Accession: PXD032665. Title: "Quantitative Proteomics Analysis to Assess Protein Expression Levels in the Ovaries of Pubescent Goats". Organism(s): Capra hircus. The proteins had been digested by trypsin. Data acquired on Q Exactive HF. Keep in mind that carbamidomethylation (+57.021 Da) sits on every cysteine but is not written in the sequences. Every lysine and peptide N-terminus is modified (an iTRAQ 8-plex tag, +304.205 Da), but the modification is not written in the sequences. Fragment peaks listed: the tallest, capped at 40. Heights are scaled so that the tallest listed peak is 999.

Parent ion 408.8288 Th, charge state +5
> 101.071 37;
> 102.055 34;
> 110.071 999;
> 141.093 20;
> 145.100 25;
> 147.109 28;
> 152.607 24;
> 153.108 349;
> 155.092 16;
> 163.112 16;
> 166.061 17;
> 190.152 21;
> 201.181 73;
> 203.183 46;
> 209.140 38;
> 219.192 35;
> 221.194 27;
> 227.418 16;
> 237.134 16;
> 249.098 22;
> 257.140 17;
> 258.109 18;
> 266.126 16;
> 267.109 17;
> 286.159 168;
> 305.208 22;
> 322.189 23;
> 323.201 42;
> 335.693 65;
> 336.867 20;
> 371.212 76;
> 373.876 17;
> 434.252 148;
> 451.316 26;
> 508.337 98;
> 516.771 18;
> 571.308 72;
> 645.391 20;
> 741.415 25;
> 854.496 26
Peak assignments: 451.316 y(1)+; 508.337 y(2)+; 645.391 y(3)+; 323.201 y(3)++; 434.252 b(1)+; 571.308 b(2)+; 286.159 b(2)++; 335.693 b(3)++; 741.415 b(4)+; 371.212 b(4)++; 854.496 b(5)+; 373.876 b(7)+++; 516.771 y(6)-NH3++; 209.140 int(HV-CO); 237.134 int(HV); 258.109 int(QE); 266.126 int(HQ); 101.071 Q immonium; 102.055 E immonium; 110.071 H immonium; 305.208 whole tag
Proposed peptide: EHVALHQEFHGK
P(correct): 99%
Theoretical neutral mass: 2039.1162 Da; Explained intensity: 71%; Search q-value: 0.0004; Measured neutral mass: 2039.108 Da